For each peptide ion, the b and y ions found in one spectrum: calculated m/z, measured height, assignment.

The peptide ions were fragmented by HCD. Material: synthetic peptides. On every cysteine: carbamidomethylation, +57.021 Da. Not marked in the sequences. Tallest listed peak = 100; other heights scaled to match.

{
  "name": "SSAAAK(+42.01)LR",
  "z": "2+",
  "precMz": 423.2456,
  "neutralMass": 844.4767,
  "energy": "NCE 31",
  "m_z": [175.071,175.119,246.108,265.176,288.203,300.695,317.146,336.214,458.309,529.346,600.383,671.420,758.452],
  "ab": [21,14,13,4,13,7,4,2,29,86,100,77,6],
  "ann": ["b2","y1","b3","y4²⁺","y2","y5²⁺","b4","y6²⁺","y3","y4","y5","y6","y7"]
}

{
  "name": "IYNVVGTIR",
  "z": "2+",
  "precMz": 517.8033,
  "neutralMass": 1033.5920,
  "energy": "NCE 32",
  "m_z": [175.119,277.155,288.203,389.251,391.198,446.272,490.266,545.341,644.409,758.452,921.515],
  "ab": [8,32,2,3,35,48,5,78,28,100,25],
  "ann": ["y1","b2","y2","y3","b3","y4","b4","y5","y6","y7","y8"]
}

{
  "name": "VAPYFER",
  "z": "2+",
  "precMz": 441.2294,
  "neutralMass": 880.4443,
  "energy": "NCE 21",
  "m_z": [171.113,356.177,391.695,451.230,614.293,711.346],
  "ab": [9,100,4,4,3,18],
  "ann": ["b2","y5²⁺","y6²⁺","y3","y4","y5"]
}

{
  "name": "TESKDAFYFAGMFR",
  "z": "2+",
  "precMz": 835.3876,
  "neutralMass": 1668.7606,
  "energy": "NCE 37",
  "m_z": [175.119,231.098,318.130,322.187,446.225,453.228,510.249,561.251,581.286,632.289,676.826,728.355,779.357,891.418,1038.487,1109.524,1224.551,1352.646,1439.678],
  "ab": [33,42,8,7,2,2,26,16,33,6,2,55,1,95,79,89,100,9,12],
  "ann": ["y1","b2","b3","y2","b4","y3","y4","b5","y5","b6","y11²⁺","y6","b7","y7","y8","y9","y10","y11","y12"]
}

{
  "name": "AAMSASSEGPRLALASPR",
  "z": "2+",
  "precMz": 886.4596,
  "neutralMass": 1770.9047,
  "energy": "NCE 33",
  "m_z": [143.081,175.119,272.172,274.122,359.204,361.154,430.241,519.223,519.314,543.325,583.836,614.362,627.352,670.868,727.446,749.902,815.422,1045.473,1229.594,1413.715,1500.748],
  "ab": [2,23,18,5,4,10,5,5,100,4,3,9,4,4,9,4,4,4,4,11,20],
  "ann": ["b2","y1","y2","b3","y3","b4","y4","b6","y10²⁺","y5","y11²⁺","y6","y12²⁺","y13²⁺","y7","y15²⁺","y16²⁺","b11","b13","b15","b16"]
}

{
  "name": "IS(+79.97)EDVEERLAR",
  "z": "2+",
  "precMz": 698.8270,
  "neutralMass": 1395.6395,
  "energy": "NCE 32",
  "m_z": [175.119,246.156,322.696,359.240,387.217,436.751,494.265,515.341,558.786,644.384,773.426],
  "ab": [38,4,20,7,3,100,45,14,17,14,4],
  "ann": ["y1","y2","y5²⁺","y3","y6²⁺","y7²⁺","y8²⁺","y4","y9²⁺","y5","y6"]
}

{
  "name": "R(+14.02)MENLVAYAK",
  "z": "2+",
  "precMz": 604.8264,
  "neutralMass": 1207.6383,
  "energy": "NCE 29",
  "m_z": [147.113,218.150,329.671,379.205,381.213,414.723,431.207,452.250,496.255,531.774,545.250,551.319,658.334,757.403,778.446,828.440,991.503,1038.529,1062.540],
  "ab": [31,36,9,30,27,25,2,20,4,2,7,4,27,40,1,100,61,5,50],
  "ann": ["y1","y2","b5²⁺","b6²⁺","y3","b7²⁺","b3","y4","b8²⁺","b9²⁺","b4","y5","b5","b6","y7","b7","b8","y9","b9"]
}

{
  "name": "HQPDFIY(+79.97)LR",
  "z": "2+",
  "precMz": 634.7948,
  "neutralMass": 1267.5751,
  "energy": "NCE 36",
  "m_z": [175.119,266.125,288.203,531.233,644.317,791.385,906.412,1003.465],
  "ab": [19,48,4,12,9,44,11,100],
  "ann": ["y1","b2","y2","y3","y4","y5","y6","y7"]
}

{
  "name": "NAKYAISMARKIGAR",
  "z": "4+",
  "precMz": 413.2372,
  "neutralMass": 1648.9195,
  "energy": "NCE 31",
  "m_z": [175.119,301.517,303.178,314.182,330.527,386.251,416.262,446.255,451.771,477.246,488.954,495.287,512.633,548.283,551.829,587.348,661.367,668.880],
  "ab": [5,1,4,2,5,14,2,1,20,4,4,100,2,21,12,9,2,12],
  "ann": ["y1","y8³⁺","y3","b3","y9³⁺","y7²⁺","y4","y12³⁺","y8²⁺","b4","y13³⁺","y9²⁺","y14³⁺","b5","y10²⁺","y11²⁺","b6","y12²⁺"]
}

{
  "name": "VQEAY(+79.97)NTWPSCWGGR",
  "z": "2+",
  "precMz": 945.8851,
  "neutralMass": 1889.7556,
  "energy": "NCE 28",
  "m_z": [175.119,228.134,289.162,357.177,428.214,475.241,635.272,671.244,722.304,819.357,886.334,1005.436,1072.414,1106.484,1220.527,1463.556,1534.593,1663.636],
  "ab": [2,14,7,8,2,6,2,3,5,100,6,21,2,9,10,7,10,2],
  "ann": ["y1","b2","y3","b3","b4","y4","y5","b5","y6","y7","b7","y8","b8","y9","y10","y11","y12","y13"]
}

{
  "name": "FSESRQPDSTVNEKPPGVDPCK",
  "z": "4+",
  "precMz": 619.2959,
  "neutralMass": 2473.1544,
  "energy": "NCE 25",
  "m_z": [147.113,235.108,368.175,404.196,435.213,474.215,499.260,517.731,563.782,568.254,580.614,607.283,620.803,670.337,675.313,690.996,704.344,720.861,735.342,747.359,764.377,772.366,776.369,776.690,832.395,869.419,870.417,978.477,1135.501],
  "ab": [3,24,6,45,36,9,6,6,3,6,9,6,39,15,3,6,39,15,15,97,21,9,100,97,6,33,27,3,6],
  "ann": ["y1","b2","b6²⁺","y3","y8²⁺","b8²⁺","y9²⁺","b9²⁺","y10²⁺","b10²⁺","y16³⁺","b5","y11²⁺","y12²⁺","y6","b19³⁺","y19³⁺","y13²⁺","b6","y20³⁺","y14²⁺","y7","y21³⁺","b21³⁺","b7","y8","y16²⁺","b18²⁺","b10"]
}

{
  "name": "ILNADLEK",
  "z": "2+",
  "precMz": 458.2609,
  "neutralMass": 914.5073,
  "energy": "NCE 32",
  "m_z": [147.113,227.175,276.155,341.218,389.239,504.266,575.304,689.346,802.430],
  "ab": [8,18,13,2,20,14,18,100,55],
  "ann": ["y1","b2","y2","b3","y3","y4","y5","y6","y7"]
}